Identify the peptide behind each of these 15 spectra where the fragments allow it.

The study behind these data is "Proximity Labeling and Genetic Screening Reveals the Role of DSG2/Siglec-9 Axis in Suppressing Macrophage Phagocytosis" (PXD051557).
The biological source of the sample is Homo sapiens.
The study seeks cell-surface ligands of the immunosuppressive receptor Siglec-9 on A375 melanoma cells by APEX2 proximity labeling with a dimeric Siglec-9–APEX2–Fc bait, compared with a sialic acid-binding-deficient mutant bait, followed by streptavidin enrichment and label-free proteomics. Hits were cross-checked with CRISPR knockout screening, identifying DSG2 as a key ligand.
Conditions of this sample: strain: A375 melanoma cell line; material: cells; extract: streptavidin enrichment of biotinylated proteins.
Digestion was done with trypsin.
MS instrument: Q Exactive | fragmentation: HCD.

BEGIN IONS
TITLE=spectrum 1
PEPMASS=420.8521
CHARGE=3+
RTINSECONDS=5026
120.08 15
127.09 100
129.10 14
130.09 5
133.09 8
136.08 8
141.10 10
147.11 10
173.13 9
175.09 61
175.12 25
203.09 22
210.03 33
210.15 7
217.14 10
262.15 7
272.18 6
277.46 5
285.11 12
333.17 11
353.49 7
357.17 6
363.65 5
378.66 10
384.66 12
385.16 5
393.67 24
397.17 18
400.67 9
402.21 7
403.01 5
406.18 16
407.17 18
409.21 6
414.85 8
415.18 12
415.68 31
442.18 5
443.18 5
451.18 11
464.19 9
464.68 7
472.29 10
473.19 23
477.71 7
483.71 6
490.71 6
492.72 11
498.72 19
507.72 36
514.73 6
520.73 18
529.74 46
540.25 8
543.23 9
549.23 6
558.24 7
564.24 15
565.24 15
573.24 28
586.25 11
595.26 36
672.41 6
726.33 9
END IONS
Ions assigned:
175.12,y1 +R
262.15,y2 +S
473.19,y8²⁺
529.74,y9²⁺ +L
353.49,y9³⁺
595.26,y10²⁺ +M
397.17,y10³⁺
203.09,b2 +AM
402.21,y4-H2O
464.19,y8-H2O²⁺
464.68,y8-NH3²⁺
520.73,y9-H2O²⁺
586.25,y10-H2O²⁺
175.09,a2
414.85,parent-H2O³⁺
415.18,parent-NH3³⁺
Likeliest peptide: AMLDQLMGTSR plus a calcium ion in place of two protons (+37.947 Da), site not determined
ID confidence: 0.90
Protein match: Putative RNA-binding protein Luc7-like 2 (LUC7L2, Q9Y383)

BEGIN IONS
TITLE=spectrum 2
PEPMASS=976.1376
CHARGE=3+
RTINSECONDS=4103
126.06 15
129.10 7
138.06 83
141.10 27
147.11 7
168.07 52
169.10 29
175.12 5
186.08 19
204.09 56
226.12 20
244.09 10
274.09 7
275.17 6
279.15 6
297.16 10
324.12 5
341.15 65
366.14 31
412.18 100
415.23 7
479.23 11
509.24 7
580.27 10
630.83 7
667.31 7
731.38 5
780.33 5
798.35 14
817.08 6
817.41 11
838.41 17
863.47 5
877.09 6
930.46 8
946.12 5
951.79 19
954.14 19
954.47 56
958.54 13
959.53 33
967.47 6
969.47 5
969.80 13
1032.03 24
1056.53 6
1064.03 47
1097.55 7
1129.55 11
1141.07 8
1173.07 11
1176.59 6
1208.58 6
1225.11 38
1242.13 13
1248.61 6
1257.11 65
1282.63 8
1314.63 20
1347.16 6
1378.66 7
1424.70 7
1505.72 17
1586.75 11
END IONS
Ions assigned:
147.11,y1 +K
275.17,y3 +GA
479.23,y5 +GM[+15.9949]
863.47,y9
630.83,y12²⁺ +PHY
1064.03,y20²⁺
1129.55,y21²⁺ +M
1173.07,y22²⁺ +S
1208.58,y23²⁺ +A
1257.11,y24²⁺ +P
1314.63,y25²⁺ +D
1378.66,y26²⁺ +Q
951.79,y27³⁺ +P
169.10,b2 +AP
297.16,b3 +Q
412.18,b4 +D
509.24,b5 +P
580.27,b6 +A
667.31,b7 +S
798.35,b8 +M
129.10,y1-H2O
415.23,y5-CH4SO
1032.03,y20-CH4SO²⁺
1097.55,y21-CH4SO²⁺
1141.07,y22-CH4SO²⁺
1176.59,y23-CH4SO²⁺
1225.11,y24-CH4SO²⁺
1248.61,y24-NH3²⁺
1282.63,y25-CH4SO²⁺
279.15,b3-H2O
780.33,b8-H2O
141.10,a2
954.14,parent-CH4SO³⁺
969.47,parent-H2O³⁺
969.80,parent-NH3³⁺
341.15,int(PQD)
954.47,parent-CH4SO³⁺ iso1
Likeliest peptide: APQDPASMPC[+57.0215]TRPPSAPHYLTAVGM[+15.9949]GAK at M+2
ID confidence: 0.90
Backbone bonds with an ion: 13 of 27
Protein match: Ephrin type-A receptor 2 (EPHA2, P29317)
Stretches of unproven order: P9-A16, P17-Y19, L20-V23, G24-M25, G26-A27

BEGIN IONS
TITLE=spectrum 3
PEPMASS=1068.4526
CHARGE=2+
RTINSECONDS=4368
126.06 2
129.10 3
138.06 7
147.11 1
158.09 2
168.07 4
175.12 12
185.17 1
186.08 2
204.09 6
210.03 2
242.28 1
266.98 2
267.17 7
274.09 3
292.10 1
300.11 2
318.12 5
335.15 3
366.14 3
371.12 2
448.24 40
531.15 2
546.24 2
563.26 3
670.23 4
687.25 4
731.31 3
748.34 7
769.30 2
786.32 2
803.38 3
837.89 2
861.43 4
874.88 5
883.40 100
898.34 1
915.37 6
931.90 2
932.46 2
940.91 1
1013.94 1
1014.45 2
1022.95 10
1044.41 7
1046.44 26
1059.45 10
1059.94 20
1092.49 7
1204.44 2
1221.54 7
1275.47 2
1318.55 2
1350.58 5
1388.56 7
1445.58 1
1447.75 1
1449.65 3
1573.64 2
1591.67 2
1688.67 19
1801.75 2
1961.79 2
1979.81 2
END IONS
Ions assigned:
175.12,y1 +R
335.15,y2 +C[+57.0215]
448.24,y3 +L
563.26,y4 +D
748.34,y6 +GQ
861.43,y7 +L
932.46,y8 +A
1092.49,y9 +C[+57.0215]
1221.54,y10 +E
1350.58,y11 +E
1449.65,y12 +V
803.38,y13²⁺ +R
883.40,y14²⁺ +C[+57.0215]
940.91,y15²⁺ +D
371.12,b4
531.15,b5 +C[+57.0215]
687.25,b6 +R
786.32,b7 +V
915.37,b8 +E
1044.41,b9 +E
1204.44,b10 +C[+57.0215]
1275.47,b11 +A
1388.56,b12 +L
1445.58,b13 +G
1573.64,b14 +Q
1688.67,b15 +D
1801.75,b16 +L
1961.79,b17 +C[+57.0215]
158.09,y1-NH3
318.12,y2-NH3
546.24,y4-NH3
731.31,y6-NH3
874.88,y14-NH3²⁺
931.90,y15-H2O²⁺
670.23,b6-NH3
769.30,b7-NH3
898.34,b8-NH3
1059.45,parent-H2O²⁺
1059.94,parent-NH3²⁺
Likeliest peptide: TN[-17.0265]GDC[+57.0215]RVEEC[+57.0215]ALGQDLC[+57.0215]R
ID confidence: 0.70
Alternative assignments: anything else, 0.30

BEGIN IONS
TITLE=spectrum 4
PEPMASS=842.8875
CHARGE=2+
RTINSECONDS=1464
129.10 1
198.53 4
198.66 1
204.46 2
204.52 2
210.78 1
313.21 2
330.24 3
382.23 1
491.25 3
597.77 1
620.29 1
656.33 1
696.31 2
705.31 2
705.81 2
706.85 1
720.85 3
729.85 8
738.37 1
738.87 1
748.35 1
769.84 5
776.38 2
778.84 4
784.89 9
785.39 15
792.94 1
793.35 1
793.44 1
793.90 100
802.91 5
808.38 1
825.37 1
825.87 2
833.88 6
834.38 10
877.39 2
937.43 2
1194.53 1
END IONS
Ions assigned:
491.25,y4
620.29,y5 +E
748.35,y6 +Q
877.39,y7 +E
313.21,b2 +RR
808.38,b6
937.43,b7 +E
1194.53,b9 +QE
597.77,b9²⁺
705.31,b11²⁺ +SQ
769.84,b12²⁺ +E
129.10,y1-H2O
382.23,b3-H3PO4
656.33,b11-H3PO4²⁺
696.31,b11-H2O²⁺
720.85,b12-H3PO4²⁺
793.90,parent-H3PO4²⁺
833.88,parent-H2O²⁺
834.38,parent-NH3²⁺
705.81,b11²⁺ iso1
Likeliest peptide: RRS[+79.9663]QSIEQESQEK
ID confidence: 0.80
Alternative assignments: RRSQS[+79.9663]IEQESQEK, 0.15
The site of the modification is ambiguous.
Protein match: Pre-mRNA-splicing factor 38B (PRPF38B, Q5VTL8)

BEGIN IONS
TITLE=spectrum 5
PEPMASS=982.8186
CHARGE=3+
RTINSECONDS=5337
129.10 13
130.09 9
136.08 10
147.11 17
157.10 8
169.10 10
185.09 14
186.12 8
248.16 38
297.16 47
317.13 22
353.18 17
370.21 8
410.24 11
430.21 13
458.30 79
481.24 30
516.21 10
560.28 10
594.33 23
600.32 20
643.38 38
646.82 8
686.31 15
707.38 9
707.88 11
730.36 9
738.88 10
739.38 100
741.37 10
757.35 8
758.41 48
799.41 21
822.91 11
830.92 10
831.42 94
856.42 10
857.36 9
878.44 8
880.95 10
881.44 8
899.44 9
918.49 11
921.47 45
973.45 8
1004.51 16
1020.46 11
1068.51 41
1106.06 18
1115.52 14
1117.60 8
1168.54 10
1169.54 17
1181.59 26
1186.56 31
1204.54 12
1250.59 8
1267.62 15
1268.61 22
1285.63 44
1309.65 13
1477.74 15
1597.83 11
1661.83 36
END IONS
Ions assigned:
147.11,y1 +K
248.16,y2 +T
458.30,y4 +PI
643.38,y6 +GQ
758.41,y7 +N[+0.9840]
921.47,y8 +Y
1068.51,y9 +M[+15.9949]
1181.59,y10 +I
1309.65,y11 +Q
1477.74,y13 +PA
739.38,y13²⁺
1661.83,y15 +PS
831.42,y15²⁺
880.95,y16²⁺ +V
317.13,b3 +MGQ
430.21,b4 +L
600.32,b6 +GL
899.44,b9 +GNQ
1115.52,b11 +TD
1186.56,b12 +A
1285.63,b13 +V
129.10,y1-H2O
130.09,y1-NH3
1004.51,y9-CH4SO
1117.60,y10-CH4SO
707.38,y13-CH4SO²⁺
730.36,y13-H2O²⁺
1597.83,y15-CH4SO
799.41,y15-CH4SO²⁺
822.91,y15-NH3²⁺
881.44,b9-H2O
1168.54,b12-H2O
1169.54,b12-NH3
1267.62,b13-H2O
1268.61,b13-NH3
157.10,int(PS-CO)
169.10,int(PA)
185.09,int(PS)
297.16,int(PAQ)
353.18,int(PSPA)
410.24,int(PAQI)
481.24,int(PSPAQ)
594.33,int(PSPAQI)
136.08,Y immonium
707.88,y13-CH4SO²⁺ iso1
Likeliest peptide: MGQLGLGNQTDAVPSPAQIM[+15.9949]YN[+0.9840]GQPITK
ID confidence: 0.99
Error: +2.6 ppm
Backbone bonds with an ion: 17 of 27
Protein match: Protein RCC2 (RCC2, Q9P258)
Stretches of unproven order: M1-Q3, G5-L6, G7-Q9, T10-D11, P14-S15, P16-A17, G23-Q24, P25-I26

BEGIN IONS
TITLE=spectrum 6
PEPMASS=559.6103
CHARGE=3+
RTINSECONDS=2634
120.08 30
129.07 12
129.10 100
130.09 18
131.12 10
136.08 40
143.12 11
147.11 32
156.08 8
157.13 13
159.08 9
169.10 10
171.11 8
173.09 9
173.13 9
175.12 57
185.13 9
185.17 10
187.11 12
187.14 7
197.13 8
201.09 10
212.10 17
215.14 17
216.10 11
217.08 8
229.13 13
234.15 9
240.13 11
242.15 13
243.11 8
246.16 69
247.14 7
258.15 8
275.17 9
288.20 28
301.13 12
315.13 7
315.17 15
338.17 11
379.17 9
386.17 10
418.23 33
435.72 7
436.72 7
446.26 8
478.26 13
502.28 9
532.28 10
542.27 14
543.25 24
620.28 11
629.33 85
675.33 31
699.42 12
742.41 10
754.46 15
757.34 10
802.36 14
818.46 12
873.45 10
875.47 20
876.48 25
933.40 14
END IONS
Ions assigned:
147.11,y1 +K
234.15,y2 +S
418.23,y4 +PS
532.28,y5 +N
629.33,y6 +P
315.17,y6²⁺
742.41,y7 +L
873.45,y8 +M
201.09,b2 +AE
802.36,b7
933.40,b8 +M
129.10,y1-H2O
130.09,y1-NH3
620.28,b11-H2O²⁺
173.09,a2
386.17,int(NPSS)
Likeliest peptide: AEKEDTQMLPNPSSK at M+2
ID confidence: 0.99
Backbone bonds with an ion: 8 of 14
Protein match: PHD finger protein 20-like protein 1 (PHF20L1, A8MW92)
Stretches of unproven order: A1-E2, K3-Q7, P12-S13

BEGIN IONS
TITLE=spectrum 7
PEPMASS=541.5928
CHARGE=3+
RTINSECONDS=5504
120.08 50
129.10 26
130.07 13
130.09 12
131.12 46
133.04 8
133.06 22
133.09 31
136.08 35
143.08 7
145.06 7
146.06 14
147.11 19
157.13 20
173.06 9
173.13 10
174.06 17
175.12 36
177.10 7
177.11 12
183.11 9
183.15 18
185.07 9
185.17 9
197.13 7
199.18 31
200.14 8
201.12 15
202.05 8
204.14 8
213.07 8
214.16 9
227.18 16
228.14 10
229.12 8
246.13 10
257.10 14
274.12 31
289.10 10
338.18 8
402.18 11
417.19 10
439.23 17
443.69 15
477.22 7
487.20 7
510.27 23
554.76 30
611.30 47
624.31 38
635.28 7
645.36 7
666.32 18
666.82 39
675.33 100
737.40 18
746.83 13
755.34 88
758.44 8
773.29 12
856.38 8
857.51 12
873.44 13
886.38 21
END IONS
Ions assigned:
175.12,y1 +R
338.18,y2 +Y
439.23,y3 +T
510.27,y4 +A
624.31,y5 +N
737.40,y6 +L
554.76,y9²⁺ +FSD[+21.9819]
611.30,y10²⁺ +I
675.33,y11²⁺ +Q
755.34,y12²⁺ +C[+57.0215]
274.12,b2 +LC[+57.0215]
402.18,b3 +Q
886.38,b7
666.32,y11-H2O²⁺
666.82,y11-NH3²⁺
746.83,y12-NH3²⁺
246.13,a2
200.14,int(LN-CO)
228.14,int(LN)
289.10,int(C[+57.0215]Q)
120.08,F immonium
133.04,C(cam) immonium
136.08,Y immonium
Likeliest peptide: LC[+57.0215]QIFSDLNATYR plus a sodium ion in place of a proton (+21.982 Da), site not determined
ID confidence: 0.90
Protein match: U2 snRNP-associated SURP motif-containing protein (U2SURP, O15042)

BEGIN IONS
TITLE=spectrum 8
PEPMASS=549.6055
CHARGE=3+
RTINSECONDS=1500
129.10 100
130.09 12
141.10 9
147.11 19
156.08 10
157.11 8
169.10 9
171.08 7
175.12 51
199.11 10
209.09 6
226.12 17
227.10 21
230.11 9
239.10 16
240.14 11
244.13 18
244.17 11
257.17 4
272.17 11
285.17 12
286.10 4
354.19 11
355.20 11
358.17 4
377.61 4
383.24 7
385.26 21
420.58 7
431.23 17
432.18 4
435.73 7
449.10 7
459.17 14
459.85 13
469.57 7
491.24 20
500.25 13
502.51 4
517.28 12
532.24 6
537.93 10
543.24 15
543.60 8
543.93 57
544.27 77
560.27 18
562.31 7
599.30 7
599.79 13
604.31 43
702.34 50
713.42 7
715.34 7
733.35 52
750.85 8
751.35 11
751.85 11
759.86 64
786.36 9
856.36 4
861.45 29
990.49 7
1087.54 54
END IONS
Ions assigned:
175.12,y1 +R
517.28,y4 +NLD
604.31,y5 +S
733.35,y6 +E
861.45,y7 +K
431.23,y7²⁺
990.49,y8 +E
1087.54,y9 +P
544.27,y9²⁺
702.34,y12²⁺ +STQ
759.86,y13²⁺ +N[+0.9840]
244.13,b2 +KN[+0.9840]
560.27,b5 +STQ
786.36,b7 +PE
157.11,y1-H2O
500.25,y4-NH3
715.34,y6-H2O
358.17,y6-H2O²⁺
599.30,y10-H2O²⁺
599.79,y10-NH3²⁺
750.85,y13-H2O²⁺
751.35,y13-NH3²⁺
226.12,b2-H2O
227.10,b2-NH3
543.24,b5-NH3
543.60,parent-H2O³⁺
543.93,parent-NH3³⁺
230.11,int(TQ)
355.20,int(PEK)
432.18,int(N[+0.9840]STQ)
751.85,y13-NH3²⁺ iso1
Likeliest peptide: KN[+0.9840]STQPEKESNLDR
ID confidence: 0.99
Error: +2.4 ppm
Backbone bonds with an ion: 9 of 13
Protein match: E3 ubiquitin-protein ligase RBBP6 (RBBP6, Q7Z6E9)
Stretches of unproven order: S3-Q5, N11-D13

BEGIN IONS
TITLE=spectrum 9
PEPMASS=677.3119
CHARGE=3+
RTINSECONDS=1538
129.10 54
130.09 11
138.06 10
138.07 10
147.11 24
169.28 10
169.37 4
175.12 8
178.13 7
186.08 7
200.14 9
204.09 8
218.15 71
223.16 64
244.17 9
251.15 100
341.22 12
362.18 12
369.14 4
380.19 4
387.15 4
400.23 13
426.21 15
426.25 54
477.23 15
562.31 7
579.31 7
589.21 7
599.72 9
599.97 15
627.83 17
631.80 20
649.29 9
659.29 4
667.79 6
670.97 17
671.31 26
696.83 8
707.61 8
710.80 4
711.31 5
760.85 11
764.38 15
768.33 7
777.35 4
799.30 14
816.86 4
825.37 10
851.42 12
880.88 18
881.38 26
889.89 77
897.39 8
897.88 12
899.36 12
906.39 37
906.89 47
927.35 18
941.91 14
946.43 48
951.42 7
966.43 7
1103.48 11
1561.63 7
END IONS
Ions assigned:
147.11,y1 +K
218.15,y2 +A
477.23,y5 +GSD
631.80,y11²⁺
760.85,y13²⁺ +EE
825.37,y14²⁺ +E
889.89,y15²⁺ +E
946.43,y16²⁺ +L
251.15,b2 +HL
380.19,b3 +E
906.39,b15²⁺
941.91,b16²⁺ +A
129.10,y1-H2O
130.09,y1-NH3
200.14,y2-H2O
880.88,y15-H2O²⁺
881.38,y15-NH3²⁺
362.18,b3-H2O
897.39,b15-H2O²⁺
897.88,b15-NH3²⁺
223.16,a2
670.97,parent-H2O³⁺
671.31,parent-NH3³⁺
906.89,b15²⁺ iso1
Likeliest peptide: HLEEEEERNEKEGSDAK at M+1
ID confidence: 0.99
Backbone bonds with an ion: 8 of 16
Protein match: SLIT and NTRK-like protein 6 (SLITRK6, Q9H5Y7)
Stretches of unproven order: E7-E12, G13-D15

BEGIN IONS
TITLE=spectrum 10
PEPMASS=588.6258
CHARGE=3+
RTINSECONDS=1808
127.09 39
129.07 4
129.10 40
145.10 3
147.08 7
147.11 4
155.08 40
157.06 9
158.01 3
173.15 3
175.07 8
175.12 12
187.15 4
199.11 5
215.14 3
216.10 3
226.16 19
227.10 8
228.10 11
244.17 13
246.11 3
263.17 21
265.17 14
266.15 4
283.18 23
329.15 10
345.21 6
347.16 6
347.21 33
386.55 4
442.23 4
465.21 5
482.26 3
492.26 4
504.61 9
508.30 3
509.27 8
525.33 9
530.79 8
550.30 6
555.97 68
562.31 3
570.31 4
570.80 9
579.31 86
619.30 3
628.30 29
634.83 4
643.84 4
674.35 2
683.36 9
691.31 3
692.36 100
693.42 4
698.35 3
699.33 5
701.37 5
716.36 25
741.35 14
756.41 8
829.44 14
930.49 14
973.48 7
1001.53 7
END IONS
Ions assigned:
175.12,y1 +R
525.33,y4 +PPR
263.17,y4²⁺
693.42,y6 +PA
347.21,y6²⁺
628.30,y12²⁺
741.35,y14²⁺ +PE
155.08,b2 +GP
283.18,b3 +K
509.27,b5 +PE
508.30,y4-NH3
482.26,y10-H3PO4²⁺
530.79,y11-H3PO4²⁺
579.31,y12-H3PO4²⁺
619.30,y12-H2O²⁺
643.84,y13-H3PO4²⁺
692.36,y14-H3PO4²⁺
756.41,y15-H3PO4²⁺
265.17,b3-H2O
266.15,b3-NH3
973.48,b11-H3PO4
127.09,a2
555.97,parent-H3PO4³⁺
199.11,int(PE-CO)
226.16,int(PK)
227.10,int(PE)
Likeliest peptide: GPKPEPPGSGS[+79.9663]PAPPRR
ID confidence: 0.70
Alternative assignments: GPKPEPPGS[+79.9663]GSPAPPRR, 0.20
The site of the modification is ambiguous.
Protein match: G patch domain-containing protein 8 (GPATCH8, Q9UKJ3)

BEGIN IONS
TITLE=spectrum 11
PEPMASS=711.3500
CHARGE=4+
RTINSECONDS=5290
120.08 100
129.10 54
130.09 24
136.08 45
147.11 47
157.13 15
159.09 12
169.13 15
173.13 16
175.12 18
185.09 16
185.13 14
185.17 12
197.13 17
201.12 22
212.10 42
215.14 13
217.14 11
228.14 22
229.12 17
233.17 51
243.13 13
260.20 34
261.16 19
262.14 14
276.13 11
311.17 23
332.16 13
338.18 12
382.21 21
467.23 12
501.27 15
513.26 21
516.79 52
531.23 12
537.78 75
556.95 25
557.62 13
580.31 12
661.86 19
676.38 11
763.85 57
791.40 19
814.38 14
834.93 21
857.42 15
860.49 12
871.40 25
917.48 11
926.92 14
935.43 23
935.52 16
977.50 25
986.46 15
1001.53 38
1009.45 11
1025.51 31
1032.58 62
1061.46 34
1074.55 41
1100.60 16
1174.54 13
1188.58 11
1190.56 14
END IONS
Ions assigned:
147.11,y1 +K
260.20,y2 +L
676.38,y6
791.40,y7 +N[+0.9840]
1025.51,y9 +PH
513.26,y9²⁺
1188.58,y10 +Y
834.93,y15²⁺
556.95,y15³⁺
229.12,b2 +ID
1061.46,b9
531.23,b9²⁺
1174.54,b10 +I
129.10,y1-H2O
130.09,y1-NH3
201.12,a2
311.17,int(PNV)
382.21,int(PNVA)
136.08,Y immonium
Likeliest peptide: IDC[+57.0215]VSKNEDIPNVAVYPHN[+0.9840]GMIDLK
ID confidence: 0.90
Error: +1.1 ppm
Backbone bonds with an ion: 9 of 24
Protein match: Sodium/potassium-transporting ATPase subunit beta-3 (ATP1B3, P54709)
Stretches of unproven order: I1-D2, C3-D9, P11-V15, P17-H18, G20-D23

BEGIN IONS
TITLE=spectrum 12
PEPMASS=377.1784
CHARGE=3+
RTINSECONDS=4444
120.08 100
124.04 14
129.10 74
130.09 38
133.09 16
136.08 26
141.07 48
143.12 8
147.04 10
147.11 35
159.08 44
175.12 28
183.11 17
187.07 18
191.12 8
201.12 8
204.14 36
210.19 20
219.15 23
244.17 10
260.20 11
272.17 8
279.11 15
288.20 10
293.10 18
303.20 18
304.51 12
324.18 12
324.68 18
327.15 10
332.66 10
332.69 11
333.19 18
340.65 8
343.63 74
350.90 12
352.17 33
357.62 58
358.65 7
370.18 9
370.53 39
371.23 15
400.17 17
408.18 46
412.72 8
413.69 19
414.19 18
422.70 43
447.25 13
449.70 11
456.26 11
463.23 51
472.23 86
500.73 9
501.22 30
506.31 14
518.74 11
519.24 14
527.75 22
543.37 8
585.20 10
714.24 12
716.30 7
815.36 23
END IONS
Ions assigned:
147.11,y1 +K
204.14,y2 +G
303.20,y3 +V
422.70,y7²⁺
472.23,y8²⁺ +V
187.07,b2 +GE
714.24,b6
129.10,y1-H2O
130.09,y1-NH3
340.65,y6-NH3²⁺
413.69,y7-H2O²⁺
414.19,y7-NH3²⁺
463.23,y8-H2O²⁺
527.75,y9-H2O²⁺
159.08,a2
120.08,F immonium
Likeliest peptide: GEVFNELVGK with a calcium ion in place of two protons (+37.947 Da); the site is not settled
ID confidence: 0.90
Protein match: Integrin beta-1 (ITGB1, P05556)

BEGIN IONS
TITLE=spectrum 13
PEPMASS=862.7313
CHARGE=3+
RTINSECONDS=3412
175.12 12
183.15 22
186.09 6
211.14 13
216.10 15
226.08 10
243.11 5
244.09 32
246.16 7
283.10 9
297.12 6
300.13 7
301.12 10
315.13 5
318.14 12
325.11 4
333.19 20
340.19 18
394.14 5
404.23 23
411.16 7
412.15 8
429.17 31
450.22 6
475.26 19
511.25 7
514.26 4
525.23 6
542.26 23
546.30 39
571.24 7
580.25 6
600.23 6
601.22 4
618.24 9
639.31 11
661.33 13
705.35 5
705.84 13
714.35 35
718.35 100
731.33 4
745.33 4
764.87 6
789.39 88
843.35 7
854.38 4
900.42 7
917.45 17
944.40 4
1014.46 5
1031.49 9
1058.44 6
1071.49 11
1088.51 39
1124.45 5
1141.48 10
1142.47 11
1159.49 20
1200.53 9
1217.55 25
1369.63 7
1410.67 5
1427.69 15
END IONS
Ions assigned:
175.12,y1 +R
246.16,y2 +A
333.19,y3 +S
404.23,y4 +A
475.26,y5 +A
546.30,y6 +A
661.33,y7 +D
718.35,y8 +G
789.39,y9 +A
917.45,y10 +Q
1031.49,y11 +N
1088.51,y12 +G
1217.55,y13 +E
1427.69,y15 +PI
714.35,y15²⁺
764.87,y16²⁺ +T
244.09,b2 +NE
301.12,b3 +G
429.17,b4 +Q
542.26,b5 +L
843.35,b8 +N[+0.9840]GE
944.40,b9 +T
1058.44,b10 +N
1159.49,b11 +T
1369.63,b13 +PI
900.42,y10-NH3
450.22,y10-H2O²⁺
1014.46,y11-NH3
1071.49,y12-NH3
1200.53,y13-NH3
1410.67,y15-NH3
705.35,y15-H2O²⁺
705.84,y15-NH3²⁺
226.08,b2-H2O
283.10,b3-H2O
411.16,b4-H2O
412.15,b4-NH3
525.23,b5-NH3
1141.48,b11-H2O
1142.47,b11-NH3
216.10,a2
514.26,a5
183.15,int(PI-CO)
186.09,int(GQ)
211.14,int(PI)
243.11,int(NQ)
297.12,int(EGQ-H2O)
300.13,int(GNQ)
315.13,int(EGQ)
340.19,int(PIE)
511.25,int(PIEGN)
639.31,int(PIEGNQ)
Likeliest peptide: NEGQLN[+0.9840]GETNTPIEGNQAGDAAASAR
ID confidence: 0.95
Error: +5.1 ppm
Backbone bonds with an ion: 21 of 25
Protein match: Protein SON (SON, P18583)
Stretches of unproven order: N1-E2, N6-E8, P12-I13

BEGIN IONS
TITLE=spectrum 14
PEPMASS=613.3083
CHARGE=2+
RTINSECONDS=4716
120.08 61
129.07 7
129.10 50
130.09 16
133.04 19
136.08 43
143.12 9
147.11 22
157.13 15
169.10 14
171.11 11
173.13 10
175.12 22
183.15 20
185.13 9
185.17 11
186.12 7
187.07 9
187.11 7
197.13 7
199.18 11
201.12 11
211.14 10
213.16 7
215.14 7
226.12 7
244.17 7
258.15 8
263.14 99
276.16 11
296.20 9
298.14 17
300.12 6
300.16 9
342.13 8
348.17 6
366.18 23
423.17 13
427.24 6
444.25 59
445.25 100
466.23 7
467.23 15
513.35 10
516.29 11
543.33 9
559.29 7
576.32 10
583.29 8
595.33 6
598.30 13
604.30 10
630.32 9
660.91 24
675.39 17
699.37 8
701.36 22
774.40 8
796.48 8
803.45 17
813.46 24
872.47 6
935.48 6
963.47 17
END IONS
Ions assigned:
263.14,y2 +PF
423.17,y3 +C[+57.0215]
366.18,b3 +EVH
576.32,b5 +PL
675.39,b6 +V
803.45,b7 +Q
963.47,b8 +C[+57.0215]
348.17,b3-H2O
201.12,a2
935.48,a8
604.30,parent-H2O²⁺
598.30,int(PLVQC[+57.0215])
120.08,F immonium
133.04,C(cam) immonium
Likeliest peptide: EVHPLVQC[+57.0215]PF
ID confidence: 0.98
Error: +4.8 ppm
Backbone bonds with an ion: 5 of 9
Protein match: Ectonucleotide pyrophosphatase/phosphodiesterase family member 1 (ENPP1, P22413)
Specificity: one end was not made by the enzyme
Stretches of unproven order: E1-H3, P4-L5, P9-F10

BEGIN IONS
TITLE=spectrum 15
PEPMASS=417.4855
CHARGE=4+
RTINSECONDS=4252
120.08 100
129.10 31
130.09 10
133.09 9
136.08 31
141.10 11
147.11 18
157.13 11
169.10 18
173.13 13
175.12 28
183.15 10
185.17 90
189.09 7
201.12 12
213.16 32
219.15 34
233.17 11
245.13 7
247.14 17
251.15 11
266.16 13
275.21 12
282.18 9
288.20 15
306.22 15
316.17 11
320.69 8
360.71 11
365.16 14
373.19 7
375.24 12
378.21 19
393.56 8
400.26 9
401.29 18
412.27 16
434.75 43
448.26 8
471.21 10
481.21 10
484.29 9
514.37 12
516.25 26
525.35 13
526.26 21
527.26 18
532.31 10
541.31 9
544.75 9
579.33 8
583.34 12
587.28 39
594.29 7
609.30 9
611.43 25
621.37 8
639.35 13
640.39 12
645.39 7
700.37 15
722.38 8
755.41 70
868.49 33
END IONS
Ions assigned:
147.11,y1 +K
275.21,y2 +K
412.27,y3 +H
525.35,y4 +I
640.39,y5 +D
320.69,y5²⁺
755.41,y6 +N[+0.9840]
378.21,y6²⁺
868.49,y7 +L
434.75,y7²⁺
484.29,y8²⁺ +V
247.14,b2 +FV
516.25,b5 +GDP
587.28,b6 +A
700.37,b7 +L
129.10,y1-H2O
130.09,y1-NH3
532.31,y9-NH3²⁺
219.15,a2
141.10,int(PA-CO)
169.10,int(PA)
185.17,int(LV-CO)
213.16,int(LV)
251.15,int(IH)
266.16,int(HK)
282.18,int(PAL)
481.21,int(N[+0.9840]DIH)
120.08,F immonium
Likeliest peptide: FVGDPALVLN[+0.9840]DIHKK
ID confidence: 0.99
Error: +2.3 ppm
Backbone bonds with an ion: 11 of 14
Protein match: Dystroglycan 1 (DAG1, Q14118)
Stretches of unproven order: F1-V2, G3-P5